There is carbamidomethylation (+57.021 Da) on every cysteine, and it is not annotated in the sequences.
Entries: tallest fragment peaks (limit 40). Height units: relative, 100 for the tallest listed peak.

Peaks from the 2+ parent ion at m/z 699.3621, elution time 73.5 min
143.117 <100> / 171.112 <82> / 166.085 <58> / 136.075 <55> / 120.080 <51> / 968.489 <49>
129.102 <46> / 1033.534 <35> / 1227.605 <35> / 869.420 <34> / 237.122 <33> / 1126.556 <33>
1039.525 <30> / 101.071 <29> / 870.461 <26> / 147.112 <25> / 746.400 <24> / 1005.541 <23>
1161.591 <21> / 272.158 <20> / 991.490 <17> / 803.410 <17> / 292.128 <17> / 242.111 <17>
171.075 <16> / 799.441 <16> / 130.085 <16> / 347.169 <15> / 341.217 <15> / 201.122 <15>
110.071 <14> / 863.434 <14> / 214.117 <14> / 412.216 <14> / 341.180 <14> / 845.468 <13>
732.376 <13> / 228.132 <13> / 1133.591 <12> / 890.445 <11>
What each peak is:
mz,ion
101.071,imm Q
120.080,imm F
136.075,imm Y
143.117,a2
166.085,y1
171.112,b2
201.122,internal VT
214.117,internal VN
237.122,y2
272.158,b3
292.128,internal YQ
341.180,b4-H2O
347.169,y3-H2O
412.216,b5-H2O
799.441,b8
869.420,y7
968.489,y8
1005.541,a10
1033.534,b10
1039.525,y9
1126.556,y10
1133.591,a11
1161.591,b11
1227.605,y11
Peptide call: AVTSAVNRAYQAF (confidence 0.99)
PTMs: none; Calculated monoisotopic mass: 1396.7099 Da; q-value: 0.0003; Residues whose order the peaks leave open: A1-V2, N7-R8, A9-Y10

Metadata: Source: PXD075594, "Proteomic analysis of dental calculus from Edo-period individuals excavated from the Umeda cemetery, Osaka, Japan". Conditions of this sample: organism: Homo sapiens; material: dental calculus (archaeological). Protease: trypsin. MS2 spectra: HCD, acquired on Q Exactive Plus.